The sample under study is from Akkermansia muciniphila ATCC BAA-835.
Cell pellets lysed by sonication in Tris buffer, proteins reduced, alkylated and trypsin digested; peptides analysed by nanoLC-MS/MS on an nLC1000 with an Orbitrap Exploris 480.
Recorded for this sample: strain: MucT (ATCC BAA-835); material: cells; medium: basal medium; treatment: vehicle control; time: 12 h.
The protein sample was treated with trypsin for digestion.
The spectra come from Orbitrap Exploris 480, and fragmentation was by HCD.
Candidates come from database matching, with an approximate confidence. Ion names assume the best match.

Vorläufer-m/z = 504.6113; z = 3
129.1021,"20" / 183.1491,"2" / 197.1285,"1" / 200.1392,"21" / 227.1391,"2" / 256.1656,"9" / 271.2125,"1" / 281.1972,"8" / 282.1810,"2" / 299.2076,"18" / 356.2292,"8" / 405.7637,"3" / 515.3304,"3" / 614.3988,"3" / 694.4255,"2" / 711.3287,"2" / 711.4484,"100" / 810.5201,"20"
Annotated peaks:
| m/z | ion |
|---|---|
| 129.1021 | y1-H2O |
Match: VKLDKVEYFDAGK
Confidence: about even
Likely interfering peptide: AKVPVINLR/2 at m/z 505.33, with b2 200.1392, b3 299.2076, y4 515.3304, y5 614.3988, y6 711.4484, y7 810.5201